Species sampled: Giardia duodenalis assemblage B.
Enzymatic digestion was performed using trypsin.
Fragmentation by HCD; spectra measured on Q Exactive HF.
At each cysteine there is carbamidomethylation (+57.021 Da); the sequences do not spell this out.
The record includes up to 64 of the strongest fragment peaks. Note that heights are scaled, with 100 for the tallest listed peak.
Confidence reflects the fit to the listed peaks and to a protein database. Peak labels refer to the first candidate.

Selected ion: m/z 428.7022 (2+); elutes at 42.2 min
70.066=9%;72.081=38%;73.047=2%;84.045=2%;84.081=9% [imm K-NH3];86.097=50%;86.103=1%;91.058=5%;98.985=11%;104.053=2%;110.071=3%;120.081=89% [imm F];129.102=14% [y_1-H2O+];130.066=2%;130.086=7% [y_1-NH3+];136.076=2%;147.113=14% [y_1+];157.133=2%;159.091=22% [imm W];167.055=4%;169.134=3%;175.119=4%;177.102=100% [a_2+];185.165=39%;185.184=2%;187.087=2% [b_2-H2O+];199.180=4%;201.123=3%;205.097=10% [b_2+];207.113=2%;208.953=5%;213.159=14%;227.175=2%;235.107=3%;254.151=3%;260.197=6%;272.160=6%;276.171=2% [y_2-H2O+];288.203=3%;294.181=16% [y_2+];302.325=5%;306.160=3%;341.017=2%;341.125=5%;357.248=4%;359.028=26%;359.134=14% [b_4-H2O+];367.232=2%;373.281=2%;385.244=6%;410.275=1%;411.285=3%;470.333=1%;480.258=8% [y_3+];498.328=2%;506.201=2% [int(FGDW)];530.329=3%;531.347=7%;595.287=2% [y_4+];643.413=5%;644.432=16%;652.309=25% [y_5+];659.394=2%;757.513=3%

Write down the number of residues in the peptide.
A total of 7 residues.

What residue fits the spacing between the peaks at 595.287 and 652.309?
gap=57.022; residue=glycine (G); residue mass=57.021

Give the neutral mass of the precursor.
It comes to 855.390 Da, via (m/z − 1.00728) × 2.

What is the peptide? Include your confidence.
{"GFGDWFK": 0.99}